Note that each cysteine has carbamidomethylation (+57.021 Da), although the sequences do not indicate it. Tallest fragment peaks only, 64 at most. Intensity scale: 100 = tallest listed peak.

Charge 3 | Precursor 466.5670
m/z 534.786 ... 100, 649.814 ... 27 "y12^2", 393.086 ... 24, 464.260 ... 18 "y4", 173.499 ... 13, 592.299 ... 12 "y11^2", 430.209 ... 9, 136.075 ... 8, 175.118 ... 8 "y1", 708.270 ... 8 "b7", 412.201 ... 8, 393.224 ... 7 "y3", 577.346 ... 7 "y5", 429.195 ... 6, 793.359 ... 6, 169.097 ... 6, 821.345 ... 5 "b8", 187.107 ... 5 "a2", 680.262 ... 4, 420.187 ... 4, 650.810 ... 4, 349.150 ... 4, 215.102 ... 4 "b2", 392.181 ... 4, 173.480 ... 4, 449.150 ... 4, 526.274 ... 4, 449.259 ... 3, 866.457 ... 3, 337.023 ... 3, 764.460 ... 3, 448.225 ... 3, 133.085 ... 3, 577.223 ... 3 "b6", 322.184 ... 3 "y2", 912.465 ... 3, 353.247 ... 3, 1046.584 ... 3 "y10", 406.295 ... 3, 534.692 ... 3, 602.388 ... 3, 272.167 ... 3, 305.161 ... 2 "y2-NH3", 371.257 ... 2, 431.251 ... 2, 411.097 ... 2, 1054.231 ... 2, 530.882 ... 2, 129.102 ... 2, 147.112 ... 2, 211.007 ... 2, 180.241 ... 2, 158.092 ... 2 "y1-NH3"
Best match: VDDPAGMLLAAFR with a sodium ion in place of a proton (+21.982 Da); the site is not settled - 90%

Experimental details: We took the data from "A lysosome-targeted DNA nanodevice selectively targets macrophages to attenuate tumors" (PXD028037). Taxonomy: Mus musculus. The peptides result from digestion with trypsin. Precursors were fragmented using HCD; instrument: Orbitrap Fusion Lumos.